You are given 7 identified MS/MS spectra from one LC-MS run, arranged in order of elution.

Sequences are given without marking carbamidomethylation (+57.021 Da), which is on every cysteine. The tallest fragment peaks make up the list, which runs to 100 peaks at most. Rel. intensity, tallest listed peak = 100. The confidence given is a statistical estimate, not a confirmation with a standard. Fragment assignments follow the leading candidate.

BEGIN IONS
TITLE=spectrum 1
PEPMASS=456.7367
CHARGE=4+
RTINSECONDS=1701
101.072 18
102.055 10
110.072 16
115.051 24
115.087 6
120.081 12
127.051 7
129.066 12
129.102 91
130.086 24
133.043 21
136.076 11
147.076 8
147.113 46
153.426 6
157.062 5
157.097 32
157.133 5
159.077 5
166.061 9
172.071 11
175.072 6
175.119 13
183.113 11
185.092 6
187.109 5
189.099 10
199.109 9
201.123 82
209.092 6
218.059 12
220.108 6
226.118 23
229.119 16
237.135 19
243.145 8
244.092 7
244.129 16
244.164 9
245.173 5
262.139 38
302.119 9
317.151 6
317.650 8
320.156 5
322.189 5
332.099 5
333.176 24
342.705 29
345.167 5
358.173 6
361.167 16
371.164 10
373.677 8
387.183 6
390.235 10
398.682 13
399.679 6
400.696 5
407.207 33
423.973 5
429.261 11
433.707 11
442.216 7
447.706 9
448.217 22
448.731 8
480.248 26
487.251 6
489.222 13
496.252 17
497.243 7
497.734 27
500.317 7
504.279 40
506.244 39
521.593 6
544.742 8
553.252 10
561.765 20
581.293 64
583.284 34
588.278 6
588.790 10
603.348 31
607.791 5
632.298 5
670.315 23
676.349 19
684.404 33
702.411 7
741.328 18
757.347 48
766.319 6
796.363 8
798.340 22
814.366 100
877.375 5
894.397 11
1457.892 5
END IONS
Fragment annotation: 101.072 [Q immonium], 102.055 [E immonium], 110.072 [H immonium], 129.102 [y(1)-H2O+], 130.086 [y(1)-NH3+], 147.113 [y(1)+], 187.109 [y(3)-NH3++], 201.123 [a(2)+], 229.119 [b(2)+], 244.129 [y(2)-H2O+], 262.139 [y(2)+], 342.705 [y(6)-H2O++], 358.173 [internal-NKD], 390.235 [y(3)+], 433.707 [b(7)++], 487.251 [y(4)-NH3+], 489.222 [b(8)-NH3++], 497.734 [b(8)++], 504.279 [y(4)+], 521.593 [b(13)+++], 553.252 [b(9)-NH3++], 561.765 [b(9)++], 603.348 [y(5)+], 684.404 [y(6)-H2O+], 702.411 [y(6)+]
Top hit: DLKQHEDQQVVNKDK
Match confidence: 99%
Other possibilities: nothing close
Modifications: none
Precursor error: +0.2 ppm
Source protein: Erbin (Erbin, Q80TH2)
Precursor neutral mass: 1822.918 Da
Order not fixed by the main ion series: D1-L2, K3-D7
Further peaks fit a co-eluting peptide: GGGCTFADK, 2+, precursor 456.70. Ions: 115.051 [b(2)+], 172.071 [b(3)+], 333.176 [y(3)+], 480.248 [y(4)+], 581.293 [y(5)+], 741.328 [y(6)+]

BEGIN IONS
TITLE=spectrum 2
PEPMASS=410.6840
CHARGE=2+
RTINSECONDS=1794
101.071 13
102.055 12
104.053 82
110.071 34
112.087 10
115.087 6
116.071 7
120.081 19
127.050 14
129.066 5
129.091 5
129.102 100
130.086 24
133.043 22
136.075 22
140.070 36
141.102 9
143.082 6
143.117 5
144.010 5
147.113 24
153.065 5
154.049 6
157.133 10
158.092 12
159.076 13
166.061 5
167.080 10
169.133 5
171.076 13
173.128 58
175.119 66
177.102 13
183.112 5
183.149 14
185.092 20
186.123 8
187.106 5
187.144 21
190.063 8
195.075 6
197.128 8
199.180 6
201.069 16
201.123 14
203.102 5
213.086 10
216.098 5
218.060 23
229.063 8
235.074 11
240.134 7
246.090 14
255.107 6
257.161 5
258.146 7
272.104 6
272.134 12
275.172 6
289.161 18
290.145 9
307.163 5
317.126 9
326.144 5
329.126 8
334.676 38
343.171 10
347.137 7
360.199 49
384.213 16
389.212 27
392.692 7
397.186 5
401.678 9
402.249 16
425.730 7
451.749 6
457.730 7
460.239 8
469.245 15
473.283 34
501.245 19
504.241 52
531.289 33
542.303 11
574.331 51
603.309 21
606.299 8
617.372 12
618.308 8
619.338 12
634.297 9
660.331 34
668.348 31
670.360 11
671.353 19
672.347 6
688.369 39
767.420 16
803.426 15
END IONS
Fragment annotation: 112.087 [R-NH3 immonium], 133.043 [a(1)+], 158.092 [y(1)-NH3+], 175.119 [y(1)+], 190.063 [a(2)+], 218.060 [b(2)+], 272.134 [y(2)-H2O+], 290.145 [y(2)+], 317.126 [b(3)+], 389.212 [y(3)+], 401.678 [precursor-H2O++], 504.241 [y(4)+], 603.309 [y(5)+], 660.331 [y(6)+]
Top hit: CGVDVDR
Match confidence: 99%
Other possibilities: nothing close
Modifications: only the fixed ones
Precursor error: -1.3 ppm
Source protein: Solute carrier family 26 member 6 (Slc26a6, Q8CIW6)
Precursor neutral mass: 819.353 Da
Order not fixed by the main ion series: none

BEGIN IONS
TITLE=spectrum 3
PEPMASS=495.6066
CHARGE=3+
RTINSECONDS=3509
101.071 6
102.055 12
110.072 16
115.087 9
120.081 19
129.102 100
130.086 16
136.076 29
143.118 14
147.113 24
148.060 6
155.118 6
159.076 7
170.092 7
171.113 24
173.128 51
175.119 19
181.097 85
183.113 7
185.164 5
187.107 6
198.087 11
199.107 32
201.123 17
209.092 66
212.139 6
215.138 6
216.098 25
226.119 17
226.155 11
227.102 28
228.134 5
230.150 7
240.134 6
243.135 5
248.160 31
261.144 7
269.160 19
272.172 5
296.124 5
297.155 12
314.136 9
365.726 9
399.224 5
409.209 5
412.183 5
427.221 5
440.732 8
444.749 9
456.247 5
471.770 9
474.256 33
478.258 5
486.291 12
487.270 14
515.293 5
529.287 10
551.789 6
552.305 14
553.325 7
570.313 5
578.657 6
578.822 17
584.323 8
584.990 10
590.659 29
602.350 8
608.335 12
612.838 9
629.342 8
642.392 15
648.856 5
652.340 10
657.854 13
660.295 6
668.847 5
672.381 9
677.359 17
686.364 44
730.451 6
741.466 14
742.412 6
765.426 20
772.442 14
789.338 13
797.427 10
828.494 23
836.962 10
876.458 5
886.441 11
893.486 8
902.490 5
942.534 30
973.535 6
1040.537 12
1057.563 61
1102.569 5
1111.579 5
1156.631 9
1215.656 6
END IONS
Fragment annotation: 102.055 [E immonium], 143.118 [a(2)+], 148.060 [y(1)+], 171.113 [b(2)+], 198.087 [internal-GGT-H2O], 216.098 [internal-GGT], 228.134 [b(3)+], 243.135 [y(2)-H2O+], 261.144 [y(2)+], 471.770 [y(8)++], 486.291 [y(4)+], 529.287 [y(9)++], 578.822 [y(10)++], 612.838 [b(12)++], 629.342 [y(11)++], 642.392 [y(5)+], 657.854 [y(12)++], 677.359 [y(13)-H2O++], 686.364 [y(13)++], 741.466 [y(6)+], 828.494 [y(7)+], 942.534 [y(8)+], 1040.537 [y(9)-NH3+], 1057.563 [y(9)+], 1156.631 [y(10)+]
Top hit: IGGTVDNSVRPKLE
Match confidence: 99%
Other possibilities: nothing close
Modifications: none
Precursor error: -1.0 ppm
Source protein: Anoctamin-6 (Ano6, Q6P9J9)
Precursor neutral mass: 1483.798 Da
Order not fixed by the main ion series: P11-K12

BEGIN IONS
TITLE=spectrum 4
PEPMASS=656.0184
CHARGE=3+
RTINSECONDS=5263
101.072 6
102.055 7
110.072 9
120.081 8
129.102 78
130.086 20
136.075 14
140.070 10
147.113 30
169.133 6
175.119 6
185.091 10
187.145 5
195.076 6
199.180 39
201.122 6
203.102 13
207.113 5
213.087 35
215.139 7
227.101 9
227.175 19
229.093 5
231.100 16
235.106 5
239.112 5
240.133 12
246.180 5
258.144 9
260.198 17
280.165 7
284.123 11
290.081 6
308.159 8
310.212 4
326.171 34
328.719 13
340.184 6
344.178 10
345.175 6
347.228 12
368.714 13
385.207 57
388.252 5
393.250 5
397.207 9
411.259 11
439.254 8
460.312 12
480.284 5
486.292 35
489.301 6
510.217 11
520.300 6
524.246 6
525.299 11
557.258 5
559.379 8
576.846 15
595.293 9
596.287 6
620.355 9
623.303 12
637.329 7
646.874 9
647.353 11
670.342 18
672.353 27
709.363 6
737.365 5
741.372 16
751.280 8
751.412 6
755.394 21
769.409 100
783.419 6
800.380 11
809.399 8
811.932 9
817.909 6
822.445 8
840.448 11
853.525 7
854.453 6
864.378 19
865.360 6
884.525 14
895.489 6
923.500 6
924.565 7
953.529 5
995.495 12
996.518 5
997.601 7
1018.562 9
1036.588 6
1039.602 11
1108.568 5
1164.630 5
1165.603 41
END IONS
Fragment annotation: 102.055 [a(1)+], 129.102 [y(1)-H2O+], 130.086 [y(1)-NH3+], 147.113 [y(1)+], 187.145 [internal-TL-CO], 199.180 [internal-LI-CO], 201.122 [internal-IS], 203.102 [a(2)+], 213.087 [b(2)-H2O+], 215.139 [internal-TL], 227.101 [internal-EP], 227.175 [internal-LI], 231.100 [b(2)+], 240.133 [internal-EK-H2O], 258.144 [internal-EK], 260.198 [y(2)+], 284.123 [internal-PGE], 326.171 [b(3)-H2O+], 340.184 [internal-PEL], 344.178 [b(3)+], 345.175 [internal-SEK], 385.207 [y(7)++], 397.207 [internal-PDLA], 439.254 [b(4)-H2O+], 486.292 [y(4)+], 510.217 [internal-PGEPE], 623.303 [internal-PGEPEL], 647.353 [y(12)++], 672.353 [y(6)+], 751.412 [y(7)-H2O+], 755.394 [y(14)++], 769.409 [y(7)+], 783.419 [b(7)-H2O+], 811.932 [y(15)++], 822.445 [y(8)-H2O+], 840.448 [y(8)+], 953.529 [y(9)+], 995.495 [b(9)-H2O+], 1108.568 [b(10)-H2O+], 1165.603 [y(11)+]
Top hit: ETLISEKPDLAPGEPELK
Match confidence: 99%
Other possibilities: nothing close
Modifications: none
Precursor error: +1.4 ppm
Source protein: Organic solute transporter subunit beta (Slc51b, Q80WK2)
Precursor neutral mass: 1965.033 Da
Order not fixed by the main ion series: E1-T2, S5-E6, P8-D9, G13-E14, P15-E16

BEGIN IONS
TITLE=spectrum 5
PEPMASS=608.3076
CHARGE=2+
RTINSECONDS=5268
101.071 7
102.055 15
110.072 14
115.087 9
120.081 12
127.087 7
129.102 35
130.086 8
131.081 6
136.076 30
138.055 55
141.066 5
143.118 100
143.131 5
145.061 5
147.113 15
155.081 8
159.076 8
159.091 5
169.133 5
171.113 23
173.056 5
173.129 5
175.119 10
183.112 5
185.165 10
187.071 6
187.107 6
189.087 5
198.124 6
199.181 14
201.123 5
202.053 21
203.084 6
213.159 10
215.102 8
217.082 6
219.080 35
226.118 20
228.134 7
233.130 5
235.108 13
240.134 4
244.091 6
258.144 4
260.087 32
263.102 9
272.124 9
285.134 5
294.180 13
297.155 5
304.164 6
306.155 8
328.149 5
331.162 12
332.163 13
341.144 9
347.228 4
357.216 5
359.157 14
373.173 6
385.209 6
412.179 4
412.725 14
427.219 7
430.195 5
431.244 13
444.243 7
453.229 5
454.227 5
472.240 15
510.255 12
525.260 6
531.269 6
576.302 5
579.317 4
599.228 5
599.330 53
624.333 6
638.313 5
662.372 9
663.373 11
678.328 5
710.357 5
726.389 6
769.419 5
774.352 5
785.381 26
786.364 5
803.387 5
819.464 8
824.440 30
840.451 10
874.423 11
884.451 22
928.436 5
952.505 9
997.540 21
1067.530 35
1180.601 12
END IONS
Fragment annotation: 101.071 [Q immonium], 102.055 [E immonium], 120.081 [F immonium], 129.102 [y(1)-H2O+], 130.086 [y(1)-NH3+], 147.113 [y(1)+], 155.081 [b(2)-CH4SO+], 219.080 [b(2)+], 294.180 [y(2)+], 332.163 [b(3)+], 510.255 [y(4)+], 638.313 [y(5)+], 785.381 [y(6)+], 884.451 [y(7)+], 997.540 [y(8)+]
Top hit: AM[Oxidation]IVFQSEFK
Match confidence: 99%
Other possibilities: nothing close
Modifications: oxidation on M2
Precursor error: +0.1 ppm
Source protein: Tetraspanin-8 (Tspan8, Q8R3G9)
Precursor neutral mass: 1214.601 Da
Order not fixed by the main ion series: A1-M2, S7-E8

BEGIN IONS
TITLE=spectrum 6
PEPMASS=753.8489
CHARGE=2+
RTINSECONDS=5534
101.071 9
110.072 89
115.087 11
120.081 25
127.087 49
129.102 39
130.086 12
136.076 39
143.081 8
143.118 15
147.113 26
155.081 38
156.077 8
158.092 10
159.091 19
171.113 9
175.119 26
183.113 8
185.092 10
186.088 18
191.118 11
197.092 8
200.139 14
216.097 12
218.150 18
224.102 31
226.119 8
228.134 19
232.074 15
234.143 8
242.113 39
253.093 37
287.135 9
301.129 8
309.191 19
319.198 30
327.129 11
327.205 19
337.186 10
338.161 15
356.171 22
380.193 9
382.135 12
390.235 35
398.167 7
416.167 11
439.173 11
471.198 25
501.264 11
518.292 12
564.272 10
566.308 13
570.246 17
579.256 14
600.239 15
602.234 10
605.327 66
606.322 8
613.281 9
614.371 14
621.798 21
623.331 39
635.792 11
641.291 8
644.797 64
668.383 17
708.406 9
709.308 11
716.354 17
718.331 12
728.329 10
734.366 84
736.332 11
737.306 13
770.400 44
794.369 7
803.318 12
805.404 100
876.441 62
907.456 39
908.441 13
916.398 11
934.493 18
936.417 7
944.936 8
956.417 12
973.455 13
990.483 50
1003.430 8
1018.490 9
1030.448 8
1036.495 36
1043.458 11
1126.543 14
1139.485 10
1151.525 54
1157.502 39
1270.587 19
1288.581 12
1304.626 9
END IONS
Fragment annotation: 110.072 [H immonium], 120.081 [F immonium], 158.092 [y(1)-NH3+], 175.119 [y(1)+], 191.118 [a(2)+], 338.161 [b(3)-H2O+], 356.171 [b(3)+], 382.135 [internal-HDE], 471.198 [b(4)+], 566.308 [y(4)+], 600.239 [b(5)+], 623.331 [y(5)+], 635.792 [y(10)-H2O++], 644.797 [y(10)++], 709.308 [a(6)+], 718.331 [y(11)++], 737.306 [b(6)+], 770.400 [y(6)+], 907.456 [y(7)+], 1018.490 [y(8)-H2O+], 1036.495 [y(8)+], 1151.525 [y(9)+], 1288.581 [y(10)+]
Top hit: AFHDEHFGPFFR
Match confidence: 99%
Other possibilities: nothing close
Modifications: none
Precursor error: -0.5 ppm
Source protein: NPC1-like intracellular cholesterol transporter 1 (Npc1l1, Q6T3U4)
Precursor neutral mass: 1505.683 Da
Order not fixed by the main ion series: P9-F11

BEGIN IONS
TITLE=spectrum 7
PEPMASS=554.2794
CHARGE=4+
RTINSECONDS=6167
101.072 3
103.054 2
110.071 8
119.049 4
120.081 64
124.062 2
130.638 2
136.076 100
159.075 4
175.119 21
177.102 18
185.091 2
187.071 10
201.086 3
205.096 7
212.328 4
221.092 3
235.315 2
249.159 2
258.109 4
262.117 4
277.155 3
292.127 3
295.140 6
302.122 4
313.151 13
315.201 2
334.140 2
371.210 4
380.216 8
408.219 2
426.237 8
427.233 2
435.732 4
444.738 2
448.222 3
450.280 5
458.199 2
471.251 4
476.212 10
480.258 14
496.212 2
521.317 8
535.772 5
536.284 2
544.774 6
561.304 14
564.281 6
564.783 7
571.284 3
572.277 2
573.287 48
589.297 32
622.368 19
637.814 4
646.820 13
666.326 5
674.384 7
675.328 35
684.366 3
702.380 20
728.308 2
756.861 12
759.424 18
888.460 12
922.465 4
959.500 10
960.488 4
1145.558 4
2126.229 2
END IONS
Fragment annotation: 101.072 [Q immonium], 110.071 [H immonium], 120.081 [F immonium], 136.076 [Y immonium], 159.075 [internal-GE-CO], 175.119 [y(1)+], 177.102 [internal-GF-CO], 185.091 [internal-PS], 187.071 [internal-GE], 201.086 [internal-EA], 205.096 [internal-GF], 221.092 [internal-YG], 249.159 [internal-YL-CO], 258.109 [internal-GEA], 262.117 [internal-GFG], 277.155 [internal-YL], 292.127 [internal-QY], 295.140 [internal-PSQ-H2O], 313.151 [internal-PSQ], 334.140 [internal-FGE], 371.210 [y(6)-H2O++], 380.216 [y(6)++], 408.219 [b(4)-H2O+], 426.237 [b(4)+], 435.732 [y(7)-H2O++], 444.738 [y(7)++], 450.280 [y(3)+], 471.251 [y(8)-H2O++], 476.212 [internal-PSQY], 480.258 [y(8)++], 521.317 [y(4)+], 535.772 [y(9)-H2O++], 544.774 [y(9)++], 561.304 [a(5)+], 564.281 [y(10)-H2O++], 564.783 [y(10)-NH3++], 571.284 [b(5)-H2O+], 572.277 [b(5)-NH3+], 573.287 [y(10)++], 589.297 [b(5)+], 622.368 [y(5)+], 637.814 [y(11)-H2O++], 646.820 [y(11)++], 666.326 [y(12)-H2O++], 674.384 [a(6)+], 675.328 [y(12)++], 684.366 [b(6)-H2O+], 702.380 [b(6)+], 756.861 [y(13)++], 759.424 [y(6)+], 888.460 [y(7)+], 922.465 [b(8)+], 959.500 [y(8)+], 1145.558 [y(10)+]
Top hit: LPSQYLYGFGEAEHTAFKR
Match confidence: 99%
Other possibilities: nothing close
Modifications: none
Precursor error: -0.9 ppm
Source protein: Sucrase-isomaltase, intestinal (Sis, F8VQM5)
Precursor neutral mass: 2213.088 Da
Order not fixed by the main ion series: L1-Q4, F17-K18

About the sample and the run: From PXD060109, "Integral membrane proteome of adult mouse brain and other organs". The sample analysed here came from Mus musculus. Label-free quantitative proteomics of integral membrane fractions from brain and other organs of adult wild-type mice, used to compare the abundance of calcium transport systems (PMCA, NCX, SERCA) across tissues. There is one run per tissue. Recorded for this sample: genotype: wild type; material: intestine; extract: integral membrane fraction (carbonate-extracted); time: adult. Proteins were proteolysed with trypsin.